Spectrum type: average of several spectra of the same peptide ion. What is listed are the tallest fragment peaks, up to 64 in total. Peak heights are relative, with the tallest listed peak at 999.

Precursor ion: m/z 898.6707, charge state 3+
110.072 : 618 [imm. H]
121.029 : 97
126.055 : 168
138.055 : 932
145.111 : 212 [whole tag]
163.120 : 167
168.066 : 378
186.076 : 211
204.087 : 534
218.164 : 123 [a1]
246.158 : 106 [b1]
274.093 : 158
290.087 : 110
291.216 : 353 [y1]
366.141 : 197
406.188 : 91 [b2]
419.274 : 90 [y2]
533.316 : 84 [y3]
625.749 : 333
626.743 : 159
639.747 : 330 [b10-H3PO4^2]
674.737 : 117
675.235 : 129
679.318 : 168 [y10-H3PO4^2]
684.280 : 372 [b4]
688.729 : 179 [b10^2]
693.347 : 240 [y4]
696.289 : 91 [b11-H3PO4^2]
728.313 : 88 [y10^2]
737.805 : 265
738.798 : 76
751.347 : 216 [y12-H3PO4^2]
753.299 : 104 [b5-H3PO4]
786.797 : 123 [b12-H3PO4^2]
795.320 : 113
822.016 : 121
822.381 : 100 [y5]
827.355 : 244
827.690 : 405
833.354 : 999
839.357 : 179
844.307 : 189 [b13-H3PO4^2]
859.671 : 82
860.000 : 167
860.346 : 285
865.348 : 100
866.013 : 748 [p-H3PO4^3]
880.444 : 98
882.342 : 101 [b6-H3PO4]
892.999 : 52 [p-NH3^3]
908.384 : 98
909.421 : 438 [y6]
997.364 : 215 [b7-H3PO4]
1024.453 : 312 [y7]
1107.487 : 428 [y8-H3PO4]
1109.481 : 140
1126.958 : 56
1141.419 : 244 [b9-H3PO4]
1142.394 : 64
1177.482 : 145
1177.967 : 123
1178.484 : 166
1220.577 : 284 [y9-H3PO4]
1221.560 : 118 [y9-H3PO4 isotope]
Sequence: [iTRAQ4plex]-TC[Carbamidomethyl]YDS[Phospho]EDSGHLT[Phospho]DSEC[Carbamidomethyl]NQK[iTRAQ4plex]
Match probability: 98%
Monoisotopic mass: 2692.9903 Da | Stretches of unproven order: Y3-D4, S5-G9, L11-T12

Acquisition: The sample under study is from Mus musculus. Frag. method: HCD.